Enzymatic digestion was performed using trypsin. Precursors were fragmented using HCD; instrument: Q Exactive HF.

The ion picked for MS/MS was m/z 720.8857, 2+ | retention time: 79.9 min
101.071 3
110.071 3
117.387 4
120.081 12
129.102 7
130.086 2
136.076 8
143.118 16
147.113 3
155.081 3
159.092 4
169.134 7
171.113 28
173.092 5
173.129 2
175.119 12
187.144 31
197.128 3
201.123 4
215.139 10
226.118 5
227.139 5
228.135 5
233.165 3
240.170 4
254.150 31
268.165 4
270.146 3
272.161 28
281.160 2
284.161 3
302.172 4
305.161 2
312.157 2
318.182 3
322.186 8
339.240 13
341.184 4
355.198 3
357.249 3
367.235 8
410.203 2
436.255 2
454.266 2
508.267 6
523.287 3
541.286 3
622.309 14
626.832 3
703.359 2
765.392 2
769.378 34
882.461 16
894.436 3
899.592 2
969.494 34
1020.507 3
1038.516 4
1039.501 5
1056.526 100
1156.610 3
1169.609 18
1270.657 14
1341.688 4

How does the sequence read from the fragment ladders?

From precursor m/z 720.8857 and charge 2+, the neutral mass comes to 1439.757 Da.

The y series goes from the C-terminus, and its starting value is water plus a proton (19.018):
y1 175.119: +156.101 = R
y2 322.186: +147.067 = F
y3 508.267: +186.081 = W
y4 622.309: +114.042 = N
y5 769.378: +147.069 = F
y6 882.461: +113.083 = L/I
y7 969.494: +87.033 = S
y8 1056.526: +87.032 = S
y9 1169.609: +113.083 = L/I
y10 1270.657: +101.048 = T
y11 1341.688: +71.031 = A
Going from the last y ion to the whole peptide (MH+): 99.08 = V

b ions read from the N-terminal end; the starting point is a proton (1.007):
b2 171.113: +170.106 = maybe A + V, or G + L/I; order not shown
b3 272.161: +101.048 = T

The matching sequence is VATISSLFNWFR, which has a calculated mass of 1439.756 Da. The ladders do not distinguish L from I.

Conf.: firm, 99%
Fragment ions:
175.119: y1
322.186: y2
508.267: y3
622.309: y4
769.378: y5
882.461: y6
969.494: y7
1056.526: y8
1169.609: y9
1270.657: y10
1341.688: y11
171.113: b2
272.161: b3
305.161: y2-NH3
1038.516: y8-H2O
1039.501: y8-NH3
626.832: y10-H2O^2
254.150: b3-H2O
367.235: b4-H2O
454.266: b5-H2O
143.118: a2
155.081: int. AT-H2O
173.092: int. AT
173.129: int. IS-CO
187.144: int. TI-CO
197.128: int. TI-H2O
201.123: int. IS
215.139: int. TI
284.161: int. TIS-H2O
302.172: int. TIS
120.081: Imm-F
159.092: Imm-W